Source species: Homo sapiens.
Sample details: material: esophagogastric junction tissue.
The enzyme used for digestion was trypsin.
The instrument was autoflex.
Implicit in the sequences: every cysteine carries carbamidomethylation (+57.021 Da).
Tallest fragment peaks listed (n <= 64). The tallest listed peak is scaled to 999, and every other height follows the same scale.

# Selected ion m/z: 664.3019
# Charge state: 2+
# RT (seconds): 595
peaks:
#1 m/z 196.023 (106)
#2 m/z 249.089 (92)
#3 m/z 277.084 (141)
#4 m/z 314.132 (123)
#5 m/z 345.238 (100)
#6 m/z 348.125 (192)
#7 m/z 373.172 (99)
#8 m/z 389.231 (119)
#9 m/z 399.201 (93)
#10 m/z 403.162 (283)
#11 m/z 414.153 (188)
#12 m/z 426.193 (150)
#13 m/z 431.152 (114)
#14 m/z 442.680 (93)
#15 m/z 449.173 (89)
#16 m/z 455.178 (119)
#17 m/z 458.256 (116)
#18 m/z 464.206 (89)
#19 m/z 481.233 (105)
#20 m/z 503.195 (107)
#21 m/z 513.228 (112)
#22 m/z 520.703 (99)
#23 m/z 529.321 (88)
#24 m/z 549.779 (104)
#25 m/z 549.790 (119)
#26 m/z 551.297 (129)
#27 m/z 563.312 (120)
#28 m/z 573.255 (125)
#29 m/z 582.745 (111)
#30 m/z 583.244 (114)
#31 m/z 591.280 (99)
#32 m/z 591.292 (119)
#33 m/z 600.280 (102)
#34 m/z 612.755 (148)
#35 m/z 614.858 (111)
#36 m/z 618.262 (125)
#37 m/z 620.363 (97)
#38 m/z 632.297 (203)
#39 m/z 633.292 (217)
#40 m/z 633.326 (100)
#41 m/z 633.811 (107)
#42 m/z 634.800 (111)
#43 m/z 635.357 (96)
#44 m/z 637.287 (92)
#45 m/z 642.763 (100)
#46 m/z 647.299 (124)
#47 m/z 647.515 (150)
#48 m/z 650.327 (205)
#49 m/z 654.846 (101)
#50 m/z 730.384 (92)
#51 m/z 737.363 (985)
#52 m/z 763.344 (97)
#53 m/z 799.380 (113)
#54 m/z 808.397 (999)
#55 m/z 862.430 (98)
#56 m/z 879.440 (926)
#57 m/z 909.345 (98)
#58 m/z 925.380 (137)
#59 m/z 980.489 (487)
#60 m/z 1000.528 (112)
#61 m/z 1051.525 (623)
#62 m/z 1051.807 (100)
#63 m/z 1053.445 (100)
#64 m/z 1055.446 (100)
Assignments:
  808.397 y8
  737.363 y7
  879.440 y9
  1051.525 y11
  980.489 y10
  650.327 y6
  348.125 b3
  277.084 b2
  563.312 y5
  458.256 y4-H2O
  431.152 b4-H2O
  591.280 y12-NH3^2
  862.430 y9-NH3
  249.089 a2
  449.173 b4
Assignment: EM[+15.9949]ATAASSSSLEK (almost certain, 99%)
Elemental formula: C52H90N14O24S
Theoretical neutral mass: 1326.5973 Da
Error: -6.1 ppm
Matched intensity: 48%
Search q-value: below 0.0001
Measured neutral mass: 1326.589 Da
Peptide ends: one end was not made by the enzyme